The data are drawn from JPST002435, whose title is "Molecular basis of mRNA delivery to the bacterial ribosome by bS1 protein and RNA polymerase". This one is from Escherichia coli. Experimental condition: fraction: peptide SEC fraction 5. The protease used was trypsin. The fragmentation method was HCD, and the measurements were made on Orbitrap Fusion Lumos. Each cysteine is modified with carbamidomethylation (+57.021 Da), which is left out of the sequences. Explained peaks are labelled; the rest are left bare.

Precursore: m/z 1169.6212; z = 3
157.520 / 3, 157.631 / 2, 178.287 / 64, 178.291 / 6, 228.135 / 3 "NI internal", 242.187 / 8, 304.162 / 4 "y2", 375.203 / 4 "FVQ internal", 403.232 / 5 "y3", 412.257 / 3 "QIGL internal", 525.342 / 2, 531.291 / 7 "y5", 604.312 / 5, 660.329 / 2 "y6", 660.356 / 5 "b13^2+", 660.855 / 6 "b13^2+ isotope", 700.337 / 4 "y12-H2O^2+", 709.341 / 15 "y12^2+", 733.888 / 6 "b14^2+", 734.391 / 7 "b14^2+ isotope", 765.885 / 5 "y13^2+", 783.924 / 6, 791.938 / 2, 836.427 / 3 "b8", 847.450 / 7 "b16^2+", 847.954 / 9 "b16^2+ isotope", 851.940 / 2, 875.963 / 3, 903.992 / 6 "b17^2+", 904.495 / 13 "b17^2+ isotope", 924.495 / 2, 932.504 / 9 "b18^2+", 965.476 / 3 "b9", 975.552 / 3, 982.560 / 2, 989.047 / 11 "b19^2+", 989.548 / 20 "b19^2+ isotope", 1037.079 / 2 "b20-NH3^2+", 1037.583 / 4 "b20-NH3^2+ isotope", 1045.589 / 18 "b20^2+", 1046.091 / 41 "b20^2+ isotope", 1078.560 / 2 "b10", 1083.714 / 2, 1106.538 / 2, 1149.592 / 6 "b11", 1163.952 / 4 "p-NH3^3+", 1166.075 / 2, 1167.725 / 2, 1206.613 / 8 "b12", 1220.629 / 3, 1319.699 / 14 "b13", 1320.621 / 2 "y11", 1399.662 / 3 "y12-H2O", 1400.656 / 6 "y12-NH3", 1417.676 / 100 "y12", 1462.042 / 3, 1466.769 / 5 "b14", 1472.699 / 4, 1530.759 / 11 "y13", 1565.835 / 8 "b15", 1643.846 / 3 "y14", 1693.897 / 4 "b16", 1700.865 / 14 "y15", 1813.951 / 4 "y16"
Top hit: VSGDIHNIELAGIFVQIGLLPNTNW(diox)LEGAVER (prob. 80%)
Neutral mass: 3505.842 Da